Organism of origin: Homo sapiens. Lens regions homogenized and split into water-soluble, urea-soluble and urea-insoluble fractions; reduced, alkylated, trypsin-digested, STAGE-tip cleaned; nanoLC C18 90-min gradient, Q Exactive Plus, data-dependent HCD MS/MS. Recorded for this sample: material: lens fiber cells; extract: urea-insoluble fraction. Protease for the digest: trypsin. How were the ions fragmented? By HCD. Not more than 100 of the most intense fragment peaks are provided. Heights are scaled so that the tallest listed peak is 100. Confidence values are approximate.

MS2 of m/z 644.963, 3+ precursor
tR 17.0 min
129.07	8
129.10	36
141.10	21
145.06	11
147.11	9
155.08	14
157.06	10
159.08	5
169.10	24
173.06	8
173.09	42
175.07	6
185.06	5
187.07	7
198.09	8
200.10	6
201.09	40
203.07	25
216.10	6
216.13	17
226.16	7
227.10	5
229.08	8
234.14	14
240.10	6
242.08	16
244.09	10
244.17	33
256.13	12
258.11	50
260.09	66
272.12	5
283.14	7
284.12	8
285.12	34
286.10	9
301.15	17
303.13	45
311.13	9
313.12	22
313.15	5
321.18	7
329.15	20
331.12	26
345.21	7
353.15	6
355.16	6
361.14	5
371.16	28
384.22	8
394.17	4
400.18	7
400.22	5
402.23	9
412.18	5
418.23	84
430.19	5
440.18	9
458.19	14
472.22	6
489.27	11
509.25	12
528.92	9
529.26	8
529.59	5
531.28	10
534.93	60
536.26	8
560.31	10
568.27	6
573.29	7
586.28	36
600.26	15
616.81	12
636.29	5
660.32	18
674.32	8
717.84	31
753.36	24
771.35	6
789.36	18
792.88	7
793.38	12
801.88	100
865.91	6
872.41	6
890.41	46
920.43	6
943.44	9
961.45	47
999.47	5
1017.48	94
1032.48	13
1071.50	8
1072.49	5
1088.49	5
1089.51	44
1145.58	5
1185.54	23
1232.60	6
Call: SDGAPASDSKPGSSEAAPSSK
Match confidence: very strong
Elemental formula: C77H125N23O35
Theoretical neutral mass: 1931.8708 Da
Observed mass: 1931.867 Da
Order taken from the database: S1-D2, G12-E15
Labelled peaks: y17++ (801.88); y11 (1017.48); y4 (418.23); b3 (260.09); a4 (303.13); y1-H2O (129.10); internal-PASDSK (586.28); y15++ (717.84); internal-PASD (371.16); b4 (331.12); b2 (203.07); y16++ (753.36); b4-H2O (313.12); y2-H2O (216.13); b3-H2O (242.08); internal-PASDS (458.19); y2 (234.14); y17-NH3++ (793.38); internal-PAS (256.13); y11++ (509.25); y13++ (616.81); y5 (489.27); internal-DGA (244.09); y6 (560.31); y1 (147.11); y14++ (674.32); y3 (321.18); y12++ (573.29); y17-H2O++ (792.88); y19++ (865.91); y13 (1232.60); y10 (920.43); a2 (175.07); y12 (1145.58); internal-EAA (272.12); y4-H2O (400.22); internal-ASDS (361.14); b2-H2O (185.06); y11-H2O (999.47)
Likely also present: AEGAATEEEGTPK [z=2] - b2 (201.09); y2 (244.17); b3 (258.11); b4 (329.15); y3 (345.21); y4 (402.23); y5 (531.28); y6 (660.32); y7 (789.36); y8 (890.41); y9 (961.45); y10 (1032.48); y11 (1089.51)